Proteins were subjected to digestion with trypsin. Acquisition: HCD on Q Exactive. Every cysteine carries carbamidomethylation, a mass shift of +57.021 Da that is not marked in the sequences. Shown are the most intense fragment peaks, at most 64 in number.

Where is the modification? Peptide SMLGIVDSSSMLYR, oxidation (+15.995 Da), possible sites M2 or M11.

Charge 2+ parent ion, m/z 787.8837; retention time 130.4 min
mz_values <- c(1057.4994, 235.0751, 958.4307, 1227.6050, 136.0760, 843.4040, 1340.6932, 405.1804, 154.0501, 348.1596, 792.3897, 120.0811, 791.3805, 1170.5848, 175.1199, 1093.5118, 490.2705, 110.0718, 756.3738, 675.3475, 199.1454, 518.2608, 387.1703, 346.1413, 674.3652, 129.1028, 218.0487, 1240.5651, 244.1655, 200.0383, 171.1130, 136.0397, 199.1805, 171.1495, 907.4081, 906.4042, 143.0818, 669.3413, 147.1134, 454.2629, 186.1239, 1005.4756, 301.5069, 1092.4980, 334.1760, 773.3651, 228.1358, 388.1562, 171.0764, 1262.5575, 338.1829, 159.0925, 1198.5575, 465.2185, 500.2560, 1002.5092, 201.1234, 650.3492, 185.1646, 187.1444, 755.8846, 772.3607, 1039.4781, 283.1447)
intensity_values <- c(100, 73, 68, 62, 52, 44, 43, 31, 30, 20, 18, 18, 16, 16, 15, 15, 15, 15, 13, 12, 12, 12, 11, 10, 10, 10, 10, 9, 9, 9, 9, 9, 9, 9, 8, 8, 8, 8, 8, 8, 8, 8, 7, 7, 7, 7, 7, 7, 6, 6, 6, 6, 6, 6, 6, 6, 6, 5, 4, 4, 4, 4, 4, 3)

So it is M2: SM(ox)LGIVDSSSMLYR. b2 at 235.0751, y8 at 958.4307 and y9 at 1057.4994: consistent with M2, not with M11.

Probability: 0.99
Explained peaks: y1 175.1199, y2 338.1829, y5 669.3413, y6 756.3738, y7 843.4040, y8 958.4307, y9 1057.4994, y10 1170.5848, y11 1227.6050, y12 1340.6932, b2 235.0751, b3 348.1596, b4 405.1804, b5 518.2608, b2-CH4SO 171.0764, b4-H2O 387.1703, b5-H2O 500.2560, a5 490.2705, parent-CH4SO²⁺ 755.8846, int. LG 171.1130, imm(Y) 136.0760